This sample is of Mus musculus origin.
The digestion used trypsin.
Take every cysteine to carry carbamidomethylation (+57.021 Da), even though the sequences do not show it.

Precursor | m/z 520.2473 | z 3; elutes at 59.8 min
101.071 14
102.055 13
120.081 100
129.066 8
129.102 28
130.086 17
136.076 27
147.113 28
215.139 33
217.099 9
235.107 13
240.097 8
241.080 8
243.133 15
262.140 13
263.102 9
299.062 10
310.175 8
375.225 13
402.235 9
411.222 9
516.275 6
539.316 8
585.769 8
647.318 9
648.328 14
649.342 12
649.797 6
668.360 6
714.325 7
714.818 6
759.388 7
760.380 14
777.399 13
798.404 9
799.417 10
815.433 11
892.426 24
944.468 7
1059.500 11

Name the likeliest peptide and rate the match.
LEEQDEFEKTYK (99%)

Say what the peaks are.
147.113 y1, 310.175 y2, 411.222 y3, 539.316 y4, 668.360 y5, 815.433 y6, 944.468 y7, 1059.500 y8, 243.133 b2, 129.102 y1-H2O, 130.086 y1-NH3, 798.404 y6-NH3, 585.769 y9-NH3++, 649.797 y10-H2O++, 714.325 y11-H2O++, 714.818 y11-NH3++, 215.139 a2, 101.071 immonium Q, 102.055 immonium E, 120.081 immonium F, 136.076 immonium Y

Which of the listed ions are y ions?
y1, y2, y3, y4, y5, y6, y7 and y8.

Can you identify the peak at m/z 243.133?
The peak at m/z 243.133 is b2: the first 2 residues (LE), charge 1+.

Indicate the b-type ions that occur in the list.
b2.

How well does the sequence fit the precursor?
That is an error of +0.1 ppm, since the calculated m/z is 520.2472.